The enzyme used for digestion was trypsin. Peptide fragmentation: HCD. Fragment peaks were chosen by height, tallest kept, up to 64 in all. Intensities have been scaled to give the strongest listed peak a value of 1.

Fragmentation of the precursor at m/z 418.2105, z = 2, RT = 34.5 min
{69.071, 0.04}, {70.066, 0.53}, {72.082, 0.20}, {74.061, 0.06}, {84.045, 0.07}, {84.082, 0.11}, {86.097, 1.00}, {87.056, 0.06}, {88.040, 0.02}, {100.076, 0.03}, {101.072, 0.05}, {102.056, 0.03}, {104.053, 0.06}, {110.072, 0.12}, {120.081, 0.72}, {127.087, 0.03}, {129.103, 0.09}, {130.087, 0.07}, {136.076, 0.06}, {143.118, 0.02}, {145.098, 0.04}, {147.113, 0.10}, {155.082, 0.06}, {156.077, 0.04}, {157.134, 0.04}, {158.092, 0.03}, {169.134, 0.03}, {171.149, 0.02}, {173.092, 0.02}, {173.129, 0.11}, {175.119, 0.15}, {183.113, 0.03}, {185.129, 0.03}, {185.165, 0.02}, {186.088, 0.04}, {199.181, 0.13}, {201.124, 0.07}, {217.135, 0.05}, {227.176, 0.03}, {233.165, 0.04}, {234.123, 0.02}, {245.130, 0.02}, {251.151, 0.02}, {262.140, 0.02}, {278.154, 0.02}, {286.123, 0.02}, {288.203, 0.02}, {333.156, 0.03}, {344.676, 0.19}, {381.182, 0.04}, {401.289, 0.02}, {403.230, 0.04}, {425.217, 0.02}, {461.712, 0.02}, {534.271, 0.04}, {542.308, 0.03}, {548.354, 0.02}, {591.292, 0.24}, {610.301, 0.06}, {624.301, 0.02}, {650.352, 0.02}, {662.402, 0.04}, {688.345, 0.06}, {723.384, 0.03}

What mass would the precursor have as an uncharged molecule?
Mass (neutral) 834.406 Da, computed as (m/z − 1.00728) × 2.

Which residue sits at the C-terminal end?
R, arginine.

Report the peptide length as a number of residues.
Peptide length = 7 residues.

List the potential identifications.
1. FPGMLDR, confident, 98%

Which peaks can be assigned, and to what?
immonium P = 70.066; immonium L/I = 86.097; immonium D = 88.040; immonium M = 104.053; immonium F = 120.081; int(PG-28) = 127.087; int(PG) = 155.082; y1-17 = 158.092; y1 = 175.119; a2 = 217.135; b2 = 245.130; int(PGM) = 286.123; y6^2+ = 344.676; y3 = 403.230; y4 = 534.271; y5 = 591.292; y6 = 688.345